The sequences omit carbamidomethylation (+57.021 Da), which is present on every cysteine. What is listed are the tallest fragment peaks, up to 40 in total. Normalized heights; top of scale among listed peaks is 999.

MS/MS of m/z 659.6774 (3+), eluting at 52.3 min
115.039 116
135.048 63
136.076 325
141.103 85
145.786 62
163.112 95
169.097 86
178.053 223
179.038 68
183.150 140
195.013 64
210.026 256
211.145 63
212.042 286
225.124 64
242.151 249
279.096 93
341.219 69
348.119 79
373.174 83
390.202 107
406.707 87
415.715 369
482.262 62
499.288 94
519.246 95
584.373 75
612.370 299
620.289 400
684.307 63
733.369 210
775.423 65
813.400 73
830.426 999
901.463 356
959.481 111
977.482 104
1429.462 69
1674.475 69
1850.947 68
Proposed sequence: IQVTGIYDSVAPLTENEK
Confidence: 0.99
Other possibilities: none
Monoisotopic mass: 1976.0102 Da
Mass error: +0.1 ppm
Intensity explained: 75%
Backbone bonds with an ion: 12 of 17
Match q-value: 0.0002
Measured neutral mass: 1976.010 Da
Order not shown by the fragments: I1-Q2, T4-G5, D8-S9, N16-K18
What each peak is: 136.076 (imm(Y)); 141.103 (internal AP-CO); 169.097 (internal AP); 183.150 (internal PL-CO); 211.145 (internal PL); 225.124 (b2-NH3); 242.151 (b2); 279.096 (internal YD); 341.219 (b3); 373.174 (y3-NH3); 390.202 (y3); 406.707 (y7-H2O++); 415.715 (y7++); 482.262 (b5-NH3); 499.288 (b5); 519.246 (y4); 584.373 (a6); 612.370 (b6); 620.289 (y5); 733.369 (y6); 775.423 (b7); 813.400 (y7-NH3); 830.426 (y7); 901.463 (y8); 959.481 (b9-H2O); 977.482 (b9)

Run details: Protease for the digest: trypsin. Run on Q Exactive, fragmented with HCD.